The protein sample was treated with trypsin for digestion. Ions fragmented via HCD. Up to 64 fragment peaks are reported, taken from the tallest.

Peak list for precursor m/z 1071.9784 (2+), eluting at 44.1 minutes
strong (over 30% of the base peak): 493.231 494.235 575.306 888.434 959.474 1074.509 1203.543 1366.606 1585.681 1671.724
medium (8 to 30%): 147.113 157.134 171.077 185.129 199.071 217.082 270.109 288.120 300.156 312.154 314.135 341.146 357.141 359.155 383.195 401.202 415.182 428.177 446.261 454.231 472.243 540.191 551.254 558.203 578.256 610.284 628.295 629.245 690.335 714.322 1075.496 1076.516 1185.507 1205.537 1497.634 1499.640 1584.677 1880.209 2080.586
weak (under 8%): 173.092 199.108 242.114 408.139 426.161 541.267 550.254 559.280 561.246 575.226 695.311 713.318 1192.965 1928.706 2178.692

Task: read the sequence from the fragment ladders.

The neutral mass of the precursor (m/z 1071.9784, 2+) is 2141.942 Da.

We read the y series from the C-terminus, starting from water plus a proton (19.018):
y1 147.113: +128.095 = K
y? 446.261: +299.148 = a mass that would fit L/I + W
y? 575.306: +129.045 = E
y? 690.335: +115.029 = D
y? 888.434: +198.099 = a mass that would fit P + T
y? 959.474: +71.040 = A
y? 1074.509: +115.035 = D
y? 1203.543: +129.034 = E
y? 1366.606: +163.063 = Y
y? 1497.634: +131.028 = M
y? 1584.677: +87.043 = S
y? 1671.724: +87.047 = S
Beyond the last y ion, up to the whole peptide (MH+): 471.23 = unidentified residues

b fragments, read from the N-terminus, starting with one proton (1.007):
b2 185.129: +184.122 = a mass that would fit A + L/I
b3 300.156: +115.027 = D
b4 401.202: +101.046 = T
b5 472.243: +71.041 = A
b6 559.280: +87.037 = S

The steps fix <gap 184.122>DTASSMYEDA<gap 198.099>DE<gap 299.148>K, where a mass stands for residues that they leave open.

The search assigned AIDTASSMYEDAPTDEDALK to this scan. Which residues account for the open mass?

- AI: calculated 184.121, observed 184.122
- PT: calculated 198.100, observed 198.099
- DAL: calculated 299.148, observed 299.148
Peptide mass: 2141.931 Da (calculated).

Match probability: 0.99
Ion assignments: 147.11 y1; 157.13 a2; 173.09 int. TA; 185.13 b2; 199.07 int. DT-H2O; 199.11 int. PT; 217.08 int. DT; 270.11 int. DTA-H2O; 288.12 int. DTA; 300.16 b3; 314.14 int. PTD; 383.20 b4-H2O; 401.20 b4; 408.14 int. YED; 446.26 y4; 454.23 b5-H2O; 472.24 b5; 541.27 b6-H2O; 558.20 int. PTDED; 559.28 b6; 575.31 y5; 628.30 b7-H2O; 629.25 int. PTDEDA; 690.34 y6; 888.43 y8; 959.47 y9; 1074.51 y10; 1203.54 y11; 1366.61 y12; 1497.63 y13; 1584.68 y14; 1585.68 y14 isotope; 1671.72 y15